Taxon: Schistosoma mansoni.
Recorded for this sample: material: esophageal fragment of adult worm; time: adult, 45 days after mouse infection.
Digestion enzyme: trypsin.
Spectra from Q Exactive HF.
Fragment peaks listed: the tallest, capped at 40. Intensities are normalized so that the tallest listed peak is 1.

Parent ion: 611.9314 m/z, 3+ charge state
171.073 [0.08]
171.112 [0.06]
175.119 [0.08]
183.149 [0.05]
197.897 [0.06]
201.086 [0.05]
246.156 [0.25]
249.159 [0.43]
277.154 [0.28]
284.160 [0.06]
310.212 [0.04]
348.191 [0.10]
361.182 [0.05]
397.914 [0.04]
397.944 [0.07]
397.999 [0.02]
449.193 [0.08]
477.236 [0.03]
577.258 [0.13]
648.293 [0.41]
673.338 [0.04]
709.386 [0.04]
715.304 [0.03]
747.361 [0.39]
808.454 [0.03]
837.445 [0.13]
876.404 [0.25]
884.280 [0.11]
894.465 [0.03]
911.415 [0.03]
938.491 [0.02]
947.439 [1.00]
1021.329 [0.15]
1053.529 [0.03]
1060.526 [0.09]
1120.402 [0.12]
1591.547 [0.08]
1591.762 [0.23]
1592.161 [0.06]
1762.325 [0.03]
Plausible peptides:
- GIM[Oxidation]SPIVVHC[Carbamidomethyl]C[Carbamidomethyl]DGC[Carbamidomethyl]GR 0.90
Modifications: oxidation on M3, carbamidomethylation on C10, carbamidomethylation on C11 and carbamidomethylation on C14
Formula: C72H120N24O24S4
Theoretical neutral mass: 1832.7790 Da
Error: -3.6 ppm
Intensity explained: 12%
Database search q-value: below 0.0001
Measured neutral mass: 1832.772 Da
Residues whose order the peaks leave open: G1-I2, M3-S4, P5-V7, C10-D12, G13-G15
Peaks accounted for:
171.112 → b2
175.119 → y1
449.193 → y4
715.304 → y12 2+
884.280 → y7
1021.329 → y8
1120.402 → y9
Looks chimeric with: YLAEVATDDAR, charge 2, m/z 612.30; its peaks: y2 246.156, b2 277.154, b3 348.191, y3 361.182, b4 477.236, y5 577.258, y6 648.293, y7 747.361, y8 876.404, y9 947.439, y10 1060.526